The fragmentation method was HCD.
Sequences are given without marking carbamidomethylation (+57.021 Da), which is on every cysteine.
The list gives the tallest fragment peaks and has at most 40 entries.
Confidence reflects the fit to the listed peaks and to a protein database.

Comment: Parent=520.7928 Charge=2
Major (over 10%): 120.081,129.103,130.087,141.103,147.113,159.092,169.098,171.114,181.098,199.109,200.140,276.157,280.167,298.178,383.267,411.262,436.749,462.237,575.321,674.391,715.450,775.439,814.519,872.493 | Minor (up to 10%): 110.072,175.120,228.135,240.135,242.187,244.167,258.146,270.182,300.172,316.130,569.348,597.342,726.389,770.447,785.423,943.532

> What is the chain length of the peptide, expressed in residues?
Its length is 9 residues.

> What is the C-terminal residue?
Lysine (K)

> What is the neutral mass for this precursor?
Multiplying (m/z − 1.00728) by 2 gives a neutral mass of 1039.571 Da.

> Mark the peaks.
a2 at 141.10 | y3 at 462.24 | b2 at 169.10 | y6 at 775.44 | y7 at 872.49 | y4 at 575.32 | y7++ at 436.75 | int PTV at 298.18 | y1-H2O at 129.10 | y5 at 674.39 | int PTVI at 411.26 | int PTV-H2O at 280.17 | y1 at 147.11 | int PT at 199.11 | int PT-CO at 171.11 | int PT-H2O at 181.10 | imm. W at 159.09 | y2 at 276.16 | y1-NH3 at 130.09 | y2-H2O at 258.15 | int WQ[+0.9840] at 316.13 | y8 at 943.53 | int IW at 300.17 | int PTVIW at 597.34 | int PTVIWQ[+0.9840] at 726.39

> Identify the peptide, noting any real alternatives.
PAPTVIWQ[+0.9840]K
Probability correct: 99%
Other possibilities: none

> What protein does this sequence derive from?
Myosin-binding protein C, cardiac-type (MYBPC3, Q14896), residues 677 to 685.

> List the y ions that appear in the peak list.
y1, y2, y3, y4, y5, y6, y7 and y8.

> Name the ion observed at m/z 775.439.
m/z 775.439 is assigned as y6, that is, the last 6 residues (TVIWQK), charge 1+.

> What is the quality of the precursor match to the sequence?
By calculation the m/z is 520.7924, which means an error of +0.8 ppm.